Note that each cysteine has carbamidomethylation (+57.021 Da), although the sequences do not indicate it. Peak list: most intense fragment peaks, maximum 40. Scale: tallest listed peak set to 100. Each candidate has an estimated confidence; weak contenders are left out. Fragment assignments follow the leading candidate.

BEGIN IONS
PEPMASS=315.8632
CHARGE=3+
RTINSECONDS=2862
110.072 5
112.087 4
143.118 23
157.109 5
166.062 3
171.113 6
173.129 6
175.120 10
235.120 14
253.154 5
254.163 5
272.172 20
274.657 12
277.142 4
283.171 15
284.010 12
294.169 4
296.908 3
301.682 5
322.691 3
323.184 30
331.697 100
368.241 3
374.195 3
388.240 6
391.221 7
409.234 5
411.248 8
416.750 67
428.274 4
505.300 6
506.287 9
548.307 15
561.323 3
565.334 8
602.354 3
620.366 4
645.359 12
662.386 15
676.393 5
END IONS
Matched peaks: imm H = 110.072; imm R-NH3 = 112.087; a2 = 143.118; y1-H2O = 157.109; b2 = 171.113; y1 = 175.120; internal PH = 235.120; y2-H2O = 254.163; y2 = 272.172; y4-NH3^2+ = 274.657; y4^2+ = 283.171; internal HR = 294.169; y5-NH3^2+ = 323.184; y5^2+ = 331.697; y6^2+ = 388.240; internal PHR = 391.221; y3-NH3 = 411.248; y7^2+ = 416.750; y3 = 428.274; y4-NH3 = 548.307; y4 = 565.334; y5-NH3 = 645.359; y5 = 662.386
Peptide: LGLPHRPR
Assignment confidence: 0.99
Not ruled out: nothing close
Formula: C42H72N16O9; Calculated mass: 944.5668 Da; Error: +1.0 ppm; Intensity explained: 83%

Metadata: The sample was sourced from Homo sapiens. Fragmentation: HCD.